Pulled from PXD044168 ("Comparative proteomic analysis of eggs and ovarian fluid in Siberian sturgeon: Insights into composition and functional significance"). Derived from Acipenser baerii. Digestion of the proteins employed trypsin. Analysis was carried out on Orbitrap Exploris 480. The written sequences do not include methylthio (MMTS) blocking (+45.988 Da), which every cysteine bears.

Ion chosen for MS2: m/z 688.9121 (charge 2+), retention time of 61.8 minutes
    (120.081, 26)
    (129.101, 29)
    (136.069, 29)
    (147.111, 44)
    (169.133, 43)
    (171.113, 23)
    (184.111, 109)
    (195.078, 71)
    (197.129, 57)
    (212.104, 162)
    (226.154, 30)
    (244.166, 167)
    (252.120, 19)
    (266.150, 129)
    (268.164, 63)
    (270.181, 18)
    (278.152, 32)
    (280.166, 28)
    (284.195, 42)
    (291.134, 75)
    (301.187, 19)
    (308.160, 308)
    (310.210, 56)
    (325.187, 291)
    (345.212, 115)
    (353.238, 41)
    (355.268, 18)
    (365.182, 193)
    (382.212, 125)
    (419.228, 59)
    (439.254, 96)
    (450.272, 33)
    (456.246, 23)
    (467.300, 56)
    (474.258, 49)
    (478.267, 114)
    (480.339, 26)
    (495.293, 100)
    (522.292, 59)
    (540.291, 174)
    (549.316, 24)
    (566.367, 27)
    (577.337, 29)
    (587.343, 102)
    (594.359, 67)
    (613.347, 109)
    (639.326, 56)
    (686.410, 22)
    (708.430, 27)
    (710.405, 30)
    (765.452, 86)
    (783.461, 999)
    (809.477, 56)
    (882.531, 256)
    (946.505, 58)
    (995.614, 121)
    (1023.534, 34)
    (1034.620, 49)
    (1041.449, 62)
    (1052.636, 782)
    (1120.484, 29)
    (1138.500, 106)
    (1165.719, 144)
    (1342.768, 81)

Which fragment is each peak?
y1 +K at 147.11, y2 +P at 244.17, y3 +T at 345.21, y4 +E at 474.26, y5 +L at 587.34, y6 +V at 686.41, y7 +P at 783.46, y8 +V at 882.53, y9 +L at 995.61, y10 +G at 1052.64, y11 +I at 1165.72, b2 +NP at 212.10, b3 +I at 325.19, b4 +G at 382.21, b5 +L at 495.29, b6 +V at 594.36, y1-H2O at 129.10, y2-H2O at 226.15, y4-H2O at 456.25, y7-H2O at 765.45, y10-H2O at 1034.62, b2-NH3 at 195.08, b3-NH3 at 308.16, b4-NH3 at 365.18, b5-NH3 at 478.27, b6-NH3 at 577.34, a2 at 184.11, a5 at 467.30, a6 at 566.37, VP-CO internal at 169.13, IG internal at 171.11, VP internal at 197.13, PIG internal at 268.16, GLV internal at 270.18, IGL internal at 284.20, LVP internal at 310.21, PVLE internal at 439.25

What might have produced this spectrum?
NPIGLVPVLETPK
P(correct): 99%

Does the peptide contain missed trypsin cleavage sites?
Zero.

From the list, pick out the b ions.
b2, b3, b4, b5 and b6.

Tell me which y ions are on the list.
y1, y2, y3, y4, y5, y6, y7, y8, y9, y10 and y11.

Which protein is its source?
Glutathione S-transferase omega (EOD39_10837, A0A444TWS7, Acipenser ruthenus), residues 69 to 81; number of other genes with the same peptide: 1.